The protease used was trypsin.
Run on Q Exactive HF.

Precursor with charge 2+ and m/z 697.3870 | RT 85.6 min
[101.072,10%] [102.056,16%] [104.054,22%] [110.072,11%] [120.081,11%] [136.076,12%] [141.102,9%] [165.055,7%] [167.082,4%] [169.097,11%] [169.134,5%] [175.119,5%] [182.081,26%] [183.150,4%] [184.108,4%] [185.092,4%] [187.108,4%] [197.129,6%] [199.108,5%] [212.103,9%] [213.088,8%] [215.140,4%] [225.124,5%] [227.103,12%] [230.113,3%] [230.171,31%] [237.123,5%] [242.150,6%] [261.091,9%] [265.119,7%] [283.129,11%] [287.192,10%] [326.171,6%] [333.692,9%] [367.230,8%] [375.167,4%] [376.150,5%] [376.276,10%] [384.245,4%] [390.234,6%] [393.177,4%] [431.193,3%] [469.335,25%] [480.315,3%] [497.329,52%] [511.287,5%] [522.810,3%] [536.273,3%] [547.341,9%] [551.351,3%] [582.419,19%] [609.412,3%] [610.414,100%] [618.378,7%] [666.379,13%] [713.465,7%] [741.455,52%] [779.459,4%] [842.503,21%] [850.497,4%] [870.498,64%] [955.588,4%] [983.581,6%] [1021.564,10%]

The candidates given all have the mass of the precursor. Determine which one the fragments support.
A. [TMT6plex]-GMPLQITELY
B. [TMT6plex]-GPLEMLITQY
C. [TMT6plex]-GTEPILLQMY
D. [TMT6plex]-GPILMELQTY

Option D: [TMT6plex]-GPILMELQTY.

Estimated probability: 99%
Ions assigned: imm(Q) at 101.072, imm(E) at 102.056, imm(M) at 104.054, imm(Y) at 136.076, y1 at 182.081, int(QT-18) at 212.103, int(QT) at 230.113, cleaved tag at 230.171, int(LQ) at 242.150, int(ME) at 261.091, y2-18 at 265.119, y2 at 283.129, b1 at 287.192, b2 at 384.245, y3-18 at 393.177, a3 at 469.335, b3 at 497.329, a4 at 582.419, b4 at 610.414, b5 at 741.455, a6 at 842.503, b6 at 870.498, a7 at 955.588, b7 at 983.581